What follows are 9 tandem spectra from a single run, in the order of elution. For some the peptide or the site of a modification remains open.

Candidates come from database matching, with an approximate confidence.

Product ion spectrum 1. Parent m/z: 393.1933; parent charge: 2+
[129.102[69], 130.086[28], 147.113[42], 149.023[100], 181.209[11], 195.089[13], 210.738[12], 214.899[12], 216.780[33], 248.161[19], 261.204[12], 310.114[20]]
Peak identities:
ion	m/z
y1	147.113
y2	248.161
b2	195.089
b3	310.114
y1-H2O	129.102
y1-NH3	130.086
Proposed peptide: HGDIDTK 98%
Chemical formula: C32H52N10O13

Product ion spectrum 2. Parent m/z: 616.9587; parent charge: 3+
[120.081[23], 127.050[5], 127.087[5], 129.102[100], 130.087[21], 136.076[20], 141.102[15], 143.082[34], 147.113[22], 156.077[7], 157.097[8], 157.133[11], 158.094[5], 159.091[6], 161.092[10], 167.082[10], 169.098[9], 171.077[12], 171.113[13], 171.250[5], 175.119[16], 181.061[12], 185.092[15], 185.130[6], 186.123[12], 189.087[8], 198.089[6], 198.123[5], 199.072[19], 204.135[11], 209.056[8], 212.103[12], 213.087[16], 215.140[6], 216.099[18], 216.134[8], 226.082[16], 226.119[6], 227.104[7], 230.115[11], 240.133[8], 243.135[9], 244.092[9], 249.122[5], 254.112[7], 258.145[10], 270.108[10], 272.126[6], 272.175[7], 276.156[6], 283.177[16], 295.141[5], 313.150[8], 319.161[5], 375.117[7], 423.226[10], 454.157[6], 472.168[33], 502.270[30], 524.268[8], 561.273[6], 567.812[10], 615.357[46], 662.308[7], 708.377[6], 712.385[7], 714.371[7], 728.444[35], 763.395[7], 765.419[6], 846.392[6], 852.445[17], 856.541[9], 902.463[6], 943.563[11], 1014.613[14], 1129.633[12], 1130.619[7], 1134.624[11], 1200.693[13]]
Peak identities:
ion	m/z
y1	147.113
y2	276.156
y3	423.226
y4	524.268
y7	765.419
y8	852.445
y11	1134.624
y11++	567.812
b2	244.092
y1-H2O	129.102
y1-NH3	130.087
y2-H2O	258.145
b2-H2O	226.082
a2	216.099
a3	313.150
Imm-F	120.081
Proposed peptide: ENPDGSDPGKSGALTFEK 90%
Chemical formula: C78H121N21O31

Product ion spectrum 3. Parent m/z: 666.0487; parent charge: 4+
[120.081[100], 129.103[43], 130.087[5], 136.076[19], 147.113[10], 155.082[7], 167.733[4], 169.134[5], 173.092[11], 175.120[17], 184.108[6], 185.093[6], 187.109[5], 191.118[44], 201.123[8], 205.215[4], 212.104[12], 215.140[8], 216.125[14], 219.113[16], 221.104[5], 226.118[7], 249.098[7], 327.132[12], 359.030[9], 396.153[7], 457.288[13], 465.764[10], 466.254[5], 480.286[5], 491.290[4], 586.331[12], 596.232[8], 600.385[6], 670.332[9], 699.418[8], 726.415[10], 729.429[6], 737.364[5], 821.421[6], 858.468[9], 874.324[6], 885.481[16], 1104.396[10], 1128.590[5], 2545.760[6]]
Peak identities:
ion	m/z
y2	173.092
y4	457.288
y5	586.331
y6	699.418
y8	885.481
y12++	670.332
b2	219.113
y2-H2O	155.082
a2	191.118
int(PN-CO)	184.108
int(PN)	212.104
int(PND)	327.132
int(EEH)	396.153
Imm-F	120.081
Imm-Y	136.076
Proposed peptide: AFAEEHEYDTEPNDQGEIEKRPG 90%
Chemical formula: C113H165N31O44

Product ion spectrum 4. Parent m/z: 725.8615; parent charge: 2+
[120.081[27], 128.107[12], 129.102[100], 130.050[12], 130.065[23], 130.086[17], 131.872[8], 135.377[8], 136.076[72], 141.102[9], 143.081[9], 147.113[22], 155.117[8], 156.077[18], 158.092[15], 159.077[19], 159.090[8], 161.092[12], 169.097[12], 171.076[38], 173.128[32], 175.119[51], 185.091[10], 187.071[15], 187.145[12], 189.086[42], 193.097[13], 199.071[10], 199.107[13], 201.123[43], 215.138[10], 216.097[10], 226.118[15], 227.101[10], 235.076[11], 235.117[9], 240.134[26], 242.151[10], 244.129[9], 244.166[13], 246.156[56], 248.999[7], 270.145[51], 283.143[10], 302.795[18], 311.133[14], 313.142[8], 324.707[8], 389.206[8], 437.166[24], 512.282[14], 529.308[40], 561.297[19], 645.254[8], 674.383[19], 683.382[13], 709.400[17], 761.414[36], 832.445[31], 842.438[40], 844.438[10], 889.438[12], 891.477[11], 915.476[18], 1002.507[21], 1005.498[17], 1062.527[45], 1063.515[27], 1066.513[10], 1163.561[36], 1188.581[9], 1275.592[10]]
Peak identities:
ion	m/z
y1	175.119
y5	529.308
y8	842.438
y9	1005.498
y10	1062.527
y11	1163.561
b2	189.086
b4	389.206
y1-NH3	158.092
y5-NH3	512.282
y7-H2O	709.400
b2-H2O	171.076
b3-H2O	270.145
a2	161.092
int(TGYD)	437.166
Imm-Y	136.076
Proposed peptide: STVTGYDPTPSGLR 99%
Chemical formula: C62H99N17O23

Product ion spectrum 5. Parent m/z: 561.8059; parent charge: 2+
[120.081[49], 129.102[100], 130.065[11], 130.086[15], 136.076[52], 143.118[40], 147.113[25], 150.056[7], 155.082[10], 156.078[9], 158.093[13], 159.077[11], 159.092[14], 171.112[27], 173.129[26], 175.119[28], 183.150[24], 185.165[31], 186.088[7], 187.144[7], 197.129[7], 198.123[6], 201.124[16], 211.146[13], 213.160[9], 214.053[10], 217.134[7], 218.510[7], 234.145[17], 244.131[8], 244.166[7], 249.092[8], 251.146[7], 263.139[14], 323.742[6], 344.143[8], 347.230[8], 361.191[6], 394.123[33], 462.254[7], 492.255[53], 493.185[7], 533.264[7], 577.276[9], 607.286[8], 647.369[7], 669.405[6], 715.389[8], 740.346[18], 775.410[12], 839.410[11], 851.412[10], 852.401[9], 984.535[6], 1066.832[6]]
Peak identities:
ion	m/z
y1	147.113
y2	234.145
y3	347.230
y4	462.254
y5	577.276
y6	740.346
y7	839.410
b2	171.112
y1-H2O	129.102
y1-NH3	130.086
a2	143.118
int(DDL)	344.143
int(YDD)	394.123
Imm-Y	136.076
Proposed peptide: AVIVYDDLSK 99%
Chemical formula: C51H83N11O17

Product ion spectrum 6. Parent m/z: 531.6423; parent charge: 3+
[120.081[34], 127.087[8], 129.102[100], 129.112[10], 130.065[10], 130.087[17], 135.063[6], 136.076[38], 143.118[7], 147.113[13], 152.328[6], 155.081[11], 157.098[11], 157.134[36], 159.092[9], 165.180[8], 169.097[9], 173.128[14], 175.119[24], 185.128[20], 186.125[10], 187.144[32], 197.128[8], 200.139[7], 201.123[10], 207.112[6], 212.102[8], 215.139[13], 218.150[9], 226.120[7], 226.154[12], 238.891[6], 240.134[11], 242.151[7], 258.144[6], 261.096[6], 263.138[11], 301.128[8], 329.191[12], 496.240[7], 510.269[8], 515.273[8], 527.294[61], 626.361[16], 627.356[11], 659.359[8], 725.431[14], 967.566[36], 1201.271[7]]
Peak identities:
ion	m/z
y1	175.119
y5	527.294
y7	725.431
b2	185.128
b3	242.151
b7	626.361
b11	967.566
y4-NH3++	207.112
y5-NH3	510.269
a2	157.134
Imm-R	129.112
Proposed peptide: LAGVDGIGGKVVPGPTR 90%
Chemical formula: C70H121N21O21
From protein: Allergen Asp f 4 (AFUA_2G03830, O60024)

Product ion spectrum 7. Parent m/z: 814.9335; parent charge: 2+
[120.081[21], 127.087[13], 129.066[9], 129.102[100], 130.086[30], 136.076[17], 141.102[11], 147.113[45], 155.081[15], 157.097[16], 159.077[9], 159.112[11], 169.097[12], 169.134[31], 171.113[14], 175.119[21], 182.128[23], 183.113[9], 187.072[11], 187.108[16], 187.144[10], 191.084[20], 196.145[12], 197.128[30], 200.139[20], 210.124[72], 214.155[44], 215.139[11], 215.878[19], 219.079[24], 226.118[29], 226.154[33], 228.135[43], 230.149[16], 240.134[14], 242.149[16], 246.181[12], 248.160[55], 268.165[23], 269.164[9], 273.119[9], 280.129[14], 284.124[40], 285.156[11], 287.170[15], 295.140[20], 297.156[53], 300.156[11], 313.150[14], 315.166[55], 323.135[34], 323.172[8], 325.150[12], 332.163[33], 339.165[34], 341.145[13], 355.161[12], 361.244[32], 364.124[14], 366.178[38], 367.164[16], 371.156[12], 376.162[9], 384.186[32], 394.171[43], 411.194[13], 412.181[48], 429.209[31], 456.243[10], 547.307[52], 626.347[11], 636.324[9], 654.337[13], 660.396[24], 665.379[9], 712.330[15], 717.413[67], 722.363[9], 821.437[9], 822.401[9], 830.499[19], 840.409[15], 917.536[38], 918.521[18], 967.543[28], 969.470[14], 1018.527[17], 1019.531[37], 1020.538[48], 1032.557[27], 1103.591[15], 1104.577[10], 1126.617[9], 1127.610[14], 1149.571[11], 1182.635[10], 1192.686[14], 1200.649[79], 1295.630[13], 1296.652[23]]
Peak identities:
ion	m/z
y1	147.113
y2	248.160
y3	361.244
y5	547.307
y6	660.396
y7	717.413
y8	830.499
y9	917.536
y10	1032.557
y11	1103.591
y12	1200.649
b1	157.097
b2	228.135
b3	315.166
b4	429.209
b7	712.330
b10	969.470
y1-NH3	130.086
y2-H2O	230.149
y12-H2O	1182.635
b2-H2O	210.124
b3-H2O	297.156
b4-H2O	411.194
b4-NH3	412.181
a1	129.102
a2	200.139
a3	287.170
int(PA-CO)	141.102
int(AS)	159.077
int(PA)	169.097
int(LG)	171.113
int(AD)	187.072
int(LT-CO)	187.144
int(LT-H2O)	197.128
int(LT)	215.139
int(ASN)	273.119
int(PAD)	284.124
int(LGE)	300.156
int(PADS)	371.156
Proposed peptide: [Formyl]-KASNPADSLGLGELTK 55%; K[Formyl]ASNPADSLGLGELTK 25%; KAS[Formyl]NPADSLGLGELTK 5%
Same sequence; the site is what is uncertain.

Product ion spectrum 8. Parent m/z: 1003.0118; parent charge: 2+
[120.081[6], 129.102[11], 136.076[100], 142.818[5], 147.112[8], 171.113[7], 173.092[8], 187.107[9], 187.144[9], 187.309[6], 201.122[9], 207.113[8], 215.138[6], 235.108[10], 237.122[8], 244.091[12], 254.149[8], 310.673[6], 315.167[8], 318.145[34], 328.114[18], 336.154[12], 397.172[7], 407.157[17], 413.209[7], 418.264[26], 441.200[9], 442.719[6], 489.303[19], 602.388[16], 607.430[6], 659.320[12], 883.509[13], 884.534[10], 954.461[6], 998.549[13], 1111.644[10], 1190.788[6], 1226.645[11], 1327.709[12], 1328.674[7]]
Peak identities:
ion	m/z
y1	147.112
y4	418.264
y5	489.303
y6	602.388
y9	883.509
y10	998.549
y11	1111.644
y12	1226.645
y13	1327.709
b2	173.092
b3	336.154
y1-H2O	129.102
b3-H2O	318.145
int(GI)	171.113
int(TL-CO)	187.144
int(VT)	201.122
int(YA-CO)	207.113
int(TL)	215.138
int(YA)	235.108
int(AGD)	244.091
int(IDE[Dehydrated]G)	397.172
int(YAGD)	407.157
Imm-Y	136.076
Proposed peptide: ATYAGDVTDIDE[Dehydrated]GILAGTLK 70%; ATYAGDVTDID[Dehydrated]EGILAGTLK 20%
Same sequence; the site is what is uncertain.

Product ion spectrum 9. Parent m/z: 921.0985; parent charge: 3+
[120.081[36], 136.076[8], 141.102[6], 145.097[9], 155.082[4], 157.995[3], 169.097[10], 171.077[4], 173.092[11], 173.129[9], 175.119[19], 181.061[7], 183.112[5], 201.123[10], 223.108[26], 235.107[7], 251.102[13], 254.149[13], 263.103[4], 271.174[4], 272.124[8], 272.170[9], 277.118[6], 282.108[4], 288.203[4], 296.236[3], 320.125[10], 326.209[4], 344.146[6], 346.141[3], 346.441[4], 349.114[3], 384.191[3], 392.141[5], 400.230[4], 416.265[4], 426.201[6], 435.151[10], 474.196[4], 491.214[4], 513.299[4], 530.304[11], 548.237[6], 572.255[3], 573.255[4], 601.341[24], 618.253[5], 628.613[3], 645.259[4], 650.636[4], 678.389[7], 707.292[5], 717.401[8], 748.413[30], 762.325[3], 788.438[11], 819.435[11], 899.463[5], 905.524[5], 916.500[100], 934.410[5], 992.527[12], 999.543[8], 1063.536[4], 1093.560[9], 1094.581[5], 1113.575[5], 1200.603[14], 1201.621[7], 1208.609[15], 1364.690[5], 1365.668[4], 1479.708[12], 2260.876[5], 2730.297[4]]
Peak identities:
ion	m/z
y1	175.119
y2	288.203
y3	416.265
y4	530.304
y5	601.341
y6	748.413
y8	916.500
b2	173.092
y2-NH3	271.174
y8-NH3	899.463
b2-H2O	155.082
a2	145.097
int(DGF)	320.125
int(DLD)	344.146
int(DGFD)	435.151
int(FDLD)	491.214
Imm-F	120.081
Proposed peptide: ATIDGFDLDFESTVSN[Deamidated]MPAFANQLR at M+1 85%
Chemical formula: C121H182N30O42S
From protein: chitinase (IFM60648_03116, A0ABQ0ZZX1)

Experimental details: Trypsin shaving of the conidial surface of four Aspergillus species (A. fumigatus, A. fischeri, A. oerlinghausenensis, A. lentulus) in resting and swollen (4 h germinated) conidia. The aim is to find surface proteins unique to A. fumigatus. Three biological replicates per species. Experimental condition: material: conidial surface peptides (trypsin shaving); medium: potato dextrose agar. Proteins were cut into peptides with trypsin. These spectra were measured on Q Exactive HF.